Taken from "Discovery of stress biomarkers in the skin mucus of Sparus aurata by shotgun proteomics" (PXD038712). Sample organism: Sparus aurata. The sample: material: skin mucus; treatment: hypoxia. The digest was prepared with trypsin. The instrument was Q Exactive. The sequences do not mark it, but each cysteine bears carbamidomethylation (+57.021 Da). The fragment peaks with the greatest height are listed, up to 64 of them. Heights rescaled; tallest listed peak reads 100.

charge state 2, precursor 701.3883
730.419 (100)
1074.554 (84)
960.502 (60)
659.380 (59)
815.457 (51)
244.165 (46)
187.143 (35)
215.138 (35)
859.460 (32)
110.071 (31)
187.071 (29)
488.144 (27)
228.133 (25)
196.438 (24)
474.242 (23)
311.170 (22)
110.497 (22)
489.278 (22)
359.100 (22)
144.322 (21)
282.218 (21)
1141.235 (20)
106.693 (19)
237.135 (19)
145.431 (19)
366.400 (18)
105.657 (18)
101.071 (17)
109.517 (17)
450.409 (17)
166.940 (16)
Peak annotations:
  489.278 y4
  659.380 y6
  730.419 y7
  859.460 y8
  960.502 y9
  1074.554 y10
  215.138 b2
  187.143 a2
  228.133 int IN
Proposed peptide: LTINTEAGINSLR, probability 0.99
Mods: none
Calculated monoisotopic mass: 1400.7623 Da
Error: -0.2 ppm
Bond coverage: 7 of 12
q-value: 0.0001
Residues whose order the peaks leave open: L1-T2, G8-I9, N10-R13